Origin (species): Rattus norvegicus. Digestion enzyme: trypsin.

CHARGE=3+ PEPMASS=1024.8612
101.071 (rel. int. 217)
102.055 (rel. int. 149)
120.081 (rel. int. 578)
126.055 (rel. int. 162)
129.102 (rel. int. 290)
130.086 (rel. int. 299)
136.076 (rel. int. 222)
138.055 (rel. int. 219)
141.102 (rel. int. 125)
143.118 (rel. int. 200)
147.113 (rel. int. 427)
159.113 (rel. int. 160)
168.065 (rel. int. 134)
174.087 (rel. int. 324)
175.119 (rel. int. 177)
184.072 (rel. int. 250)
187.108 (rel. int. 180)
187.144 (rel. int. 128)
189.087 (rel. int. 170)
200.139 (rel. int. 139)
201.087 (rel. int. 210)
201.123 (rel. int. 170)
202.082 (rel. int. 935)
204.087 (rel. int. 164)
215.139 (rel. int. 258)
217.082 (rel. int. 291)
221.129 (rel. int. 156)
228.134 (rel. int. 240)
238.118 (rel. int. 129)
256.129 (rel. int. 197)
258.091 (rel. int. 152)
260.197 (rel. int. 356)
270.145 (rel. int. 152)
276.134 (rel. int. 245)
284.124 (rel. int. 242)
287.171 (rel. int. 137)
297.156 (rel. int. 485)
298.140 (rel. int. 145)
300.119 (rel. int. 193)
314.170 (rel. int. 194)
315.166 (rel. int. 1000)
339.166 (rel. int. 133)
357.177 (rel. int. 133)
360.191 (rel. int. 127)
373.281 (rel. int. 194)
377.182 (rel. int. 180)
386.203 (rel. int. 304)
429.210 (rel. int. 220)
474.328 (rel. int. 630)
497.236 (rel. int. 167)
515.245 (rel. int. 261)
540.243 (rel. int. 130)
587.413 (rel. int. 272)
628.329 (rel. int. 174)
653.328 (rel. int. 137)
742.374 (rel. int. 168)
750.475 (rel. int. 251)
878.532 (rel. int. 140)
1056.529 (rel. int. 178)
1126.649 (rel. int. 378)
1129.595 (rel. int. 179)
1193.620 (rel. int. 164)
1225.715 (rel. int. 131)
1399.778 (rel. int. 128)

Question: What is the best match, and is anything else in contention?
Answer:
* NSIAELNSNINSVSETSSVTFQYLTLLK: 0.99

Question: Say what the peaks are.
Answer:
315.166 b3+
202.082 b2+
474.328 y4+
120.081 imm. F
297.156 b3-H2O+
147.113 y1+
1126.649 y9+
260.197 y2+
174.087 a2+
386.203 b4+
130.086 y1-NH3+
217.082 SE internal
129.102 y1-H2O+
587.413 y5+
515.245 b5+
215.139 LT internal
750.475 y6+
184.072 b2-H2O+
276.134 FQ internal
228.134 LN internal
136.076 imm. Y
429.210 LNSN internal
101.071 imm. Q
201.087 AE internal
373.281 y3+
314.170 IAE internal
187.108 SV internal
377.182 TFQ internal
1056.529 b10+
628.329 b6+
201.123 SI internal
189.087 TS internal
742.374 b7+
497.236 b5-H2O+
159.113 SV-CO internal
102.055 imm. E
298.140 b3-NH3+
878.532 y7+
200.139 LN-CO internal
287.171 a3+
339.166 ELN-H2O internal
357.177 ELN internal
1225.715 y10+
540.243 TFQY internal
1399.778 y12+
187.144 y3++

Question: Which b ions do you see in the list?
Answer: b2, b3, b4, b5, b6, b7 and b10.

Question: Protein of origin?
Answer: Fibrinogen beta chain (Fgb, P14480), residues 113 to 140.

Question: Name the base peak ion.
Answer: The peak at m/z 315.166 is b3+: the first 3 residues (NSI), charge 1+.

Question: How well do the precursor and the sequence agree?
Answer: Calculated m/z: 1024.8627; error: -1.5 ppm.